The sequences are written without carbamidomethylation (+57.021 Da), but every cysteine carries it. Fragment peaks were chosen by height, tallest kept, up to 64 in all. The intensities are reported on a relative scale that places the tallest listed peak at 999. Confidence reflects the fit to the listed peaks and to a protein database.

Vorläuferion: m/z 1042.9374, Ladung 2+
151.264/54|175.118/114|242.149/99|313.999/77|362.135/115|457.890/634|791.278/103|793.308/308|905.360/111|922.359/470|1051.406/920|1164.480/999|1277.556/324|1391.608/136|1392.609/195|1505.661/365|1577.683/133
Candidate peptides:
  YSEEANNLIEECEQ(+0.98)AER [very high]
Molecular formula: C84H129N23O37S
Precursor error: -1.8 ppm
Share of listed intensity explained: 79%
Bond coverage: 8 of 16
Organism: Homo sapiens
Precursor neutral mass: 2083.860 Da
Fragment annotation:
* 175.118 = y1
* 362.135 = b3-H2O
* 791.278 = b7-NH3
* 793.308 = y6
* 922.359 = y7
* 1051.406 = y8
* 1164.480 = y9
* 1277.556 = y10
* 1391.608 = y11
* 1392.609 = y11 iso1
* 1505.661 = y12

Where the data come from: Organism(s): Homo sapiens. Recorded for this sample: strain: U2OS; material: whole cell lysate; method: SILAC (light vs heavy arginine), Q Exactive Top10 DDA. The enzyme used for digestion was trypsin. Fragmentation type: HCD.